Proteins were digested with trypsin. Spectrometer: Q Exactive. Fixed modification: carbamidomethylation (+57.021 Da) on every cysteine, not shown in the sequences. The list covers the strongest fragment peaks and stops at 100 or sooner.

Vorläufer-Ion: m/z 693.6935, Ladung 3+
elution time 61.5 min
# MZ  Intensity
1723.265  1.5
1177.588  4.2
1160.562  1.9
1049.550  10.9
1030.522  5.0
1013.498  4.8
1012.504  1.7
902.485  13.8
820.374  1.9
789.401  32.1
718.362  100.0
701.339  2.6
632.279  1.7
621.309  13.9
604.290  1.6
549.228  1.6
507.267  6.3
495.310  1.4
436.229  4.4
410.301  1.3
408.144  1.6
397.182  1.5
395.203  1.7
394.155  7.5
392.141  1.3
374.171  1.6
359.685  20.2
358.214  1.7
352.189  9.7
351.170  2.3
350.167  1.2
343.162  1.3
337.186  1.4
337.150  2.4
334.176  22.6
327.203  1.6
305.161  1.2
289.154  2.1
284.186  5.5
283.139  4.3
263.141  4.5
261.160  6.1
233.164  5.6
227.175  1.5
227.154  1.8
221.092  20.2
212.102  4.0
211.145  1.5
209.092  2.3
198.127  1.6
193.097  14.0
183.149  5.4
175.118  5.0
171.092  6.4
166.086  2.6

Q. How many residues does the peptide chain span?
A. 19 residues long.

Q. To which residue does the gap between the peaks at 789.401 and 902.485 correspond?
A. The gap is 113.084, which matches leucine or isoleucine (L/I), residue mass 113.084.

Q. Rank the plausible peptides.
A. {"GYLLNDSGPIFLAPNANFR": "high, 99%"}

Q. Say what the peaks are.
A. [(175.118, "y1"), (436.229, "y3"), (507.267, "y4"), (621.309, "y5"), (718.362, "y6"), (359.685, "y6^2+"), (789.401, "y7"), (395.203, "y7^2+"), (902.485, "y8"), (1049.550, "y9"), (221.092, "b2"), (334.176, "b3"), (1030.522, "b10"), (1177.588, "b11"), (305.161, "y2-17"), (701.339, "y6-17"), (351.170, "y6-17^2+"), (1012.504, "b10-18"), (1013.498, "b10-17"), (1160.562, "b11-17"), (193.097, "a2"), (183.149, "int(PI-28)"), (211.145, "int(PI)"), (212.102, "int(PN)"), (227.175, "int(LL)"), (233.164, "int(IF-28)"), (261.160, "int(IF)"), (283.139, "int(APN)"), (343.162, "int(LND)"), (358.214, "int(PIF)"), (397.182, "int(PNAN)")]

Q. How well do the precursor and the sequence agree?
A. A theoretical m/z of 693.6935 puts the error at +0.1 ppm.

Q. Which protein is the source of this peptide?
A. Pectinacetylesterase (MXAN_5485, Q1D145), residues 223 to 241.

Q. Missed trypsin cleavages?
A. Missed cleavages: none.